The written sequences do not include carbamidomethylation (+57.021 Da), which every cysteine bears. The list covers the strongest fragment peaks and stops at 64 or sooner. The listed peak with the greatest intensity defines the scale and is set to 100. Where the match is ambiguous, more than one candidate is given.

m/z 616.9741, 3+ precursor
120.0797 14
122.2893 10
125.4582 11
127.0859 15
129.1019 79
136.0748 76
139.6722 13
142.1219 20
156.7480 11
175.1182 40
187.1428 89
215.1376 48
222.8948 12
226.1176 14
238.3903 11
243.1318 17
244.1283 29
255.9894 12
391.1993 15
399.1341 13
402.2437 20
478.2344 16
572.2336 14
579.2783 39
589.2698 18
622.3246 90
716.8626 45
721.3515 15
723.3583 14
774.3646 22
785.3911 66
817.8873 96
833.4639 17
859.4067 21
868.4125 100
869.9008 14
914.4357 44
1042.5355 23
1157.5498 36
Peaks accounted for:
175.1182: y1
402.2437: y3
622.3246: y5
785.3911: y6
914.4357: y7
1042.5355: y8
1157.5498: y9
579.2783: y9(2+)
716.8626: y11(2+)
774.3646: y12(2+)
817.8873: y13(2+)
868.4125: y14(2+)
215.1376: b2
859.4067: y14-H2O(2+)
187.1428: a2
244.1283: internal DK
120.0797: imm F
136.0748: imm Y
Candidate sequences:
- ITSDKFDKEYGYNIR - firm
PTMs: none
Cleavages seen: 11 of 14
Source protein: DNA primase large subunit (pri-2, O02334)
Position in protein: 357-371
Observed mass: 1847.900 Da

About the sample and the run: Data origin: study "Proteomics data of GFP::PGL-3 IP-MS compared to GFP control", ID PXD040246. Origin (species): Caenorhabditis elegans. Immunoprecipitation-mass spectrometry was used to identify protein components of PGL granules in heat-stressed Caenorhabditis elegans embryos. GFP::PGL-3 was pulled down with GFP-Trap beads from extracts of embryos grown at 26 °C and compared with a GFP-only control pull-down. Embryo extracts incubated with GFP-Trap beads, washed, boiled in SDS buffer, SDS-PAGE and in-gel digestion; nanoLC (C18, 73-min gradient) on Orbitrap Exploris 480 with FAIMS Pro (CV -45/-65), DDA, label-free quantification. The proteins had been digested by trypsin. Instrument: Orbitrap Exploris 480 (fragmentation by HCD).